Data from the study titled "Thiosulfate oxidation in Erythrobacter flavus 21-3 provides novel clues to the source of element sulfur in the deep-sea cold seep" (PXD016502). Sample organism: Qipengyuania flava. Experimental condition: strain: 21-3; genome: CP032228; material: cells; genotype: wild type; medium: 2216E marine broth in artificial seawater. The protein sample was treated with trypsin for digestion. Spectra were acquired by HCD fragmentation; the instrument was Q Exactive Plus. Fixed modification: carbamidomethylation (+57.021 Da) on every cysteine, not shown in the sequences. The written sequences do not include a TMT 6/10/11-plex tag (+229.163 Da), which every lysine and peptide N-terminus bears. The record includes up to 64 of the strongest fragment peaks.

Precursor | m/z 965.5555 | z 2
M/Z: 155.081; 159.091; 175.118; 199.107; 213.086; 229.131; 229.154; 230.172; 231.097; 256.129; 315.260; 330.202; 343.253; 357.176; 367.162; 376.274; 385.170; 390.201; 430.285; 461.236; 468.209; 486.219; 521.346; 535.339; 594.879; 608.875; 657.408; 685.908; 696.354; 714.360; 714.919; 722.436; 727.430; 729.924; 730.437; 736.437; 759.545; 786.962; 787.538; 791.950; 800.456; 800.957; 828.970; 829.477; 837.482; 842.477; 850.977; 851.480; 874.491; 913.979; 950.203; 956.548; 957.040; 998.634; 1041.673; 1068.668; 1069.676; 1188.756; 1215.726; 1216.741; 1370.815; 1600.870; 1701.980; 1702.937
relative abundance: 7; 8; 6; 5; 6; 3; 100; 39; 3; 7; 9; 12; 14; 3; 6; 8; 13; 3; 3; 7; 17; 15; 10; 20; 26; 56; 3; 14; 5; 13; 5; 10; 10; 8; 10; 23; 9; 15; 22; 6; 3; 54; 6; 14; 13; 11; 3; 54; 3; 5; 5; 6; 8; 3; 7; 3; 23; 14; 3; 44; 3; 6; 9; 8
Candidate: ISKPGGAFPGTETPL [confident, 99%]
Modified residues: only the fixed ones; Calculated mass: 1929.0977 Da; Mass error: -0.7 ppm; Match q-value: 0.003; Measured neutral mass: 1929.096 Da; Order not fixed by the main ion series: P4-G6, P14-L15
Annotation: internal-PG = 155.081, internal-TP = 199.107, internal-TE-H2O = 213.086, y2+ = 229.154, cleaved tag = 230.172, internal-TE = 231.097, internal-PGT = 256.129, a1+ = 315.260, y3+ = 330.202, b1+ = 343.253, internal-PGTE = 385.170, b2+ = 430.285, internal-PGTET = 486.219, b7++ = 535.339, b8++ = 608.875, b9++ = 657.408, b10++ = 685.908, y7-H2O+ = 696.354, y7+ = 714.360, b11-H2O++ = 727.430, b11++ = 736.437, a3+ = 759.545, b3+ = 787.538, b12-H2O++ = 791.950, b12++ = 800.957, b13-H2O++ = 842.477, b13++ = 851.480, prec-H2O++ = 956.548, prec-NH3++ = 957.040, b6+ = 998.634, a7+ = 1041.673, b7+ = 1069.676, b8+ = 1216.741, b10+ = 1370.815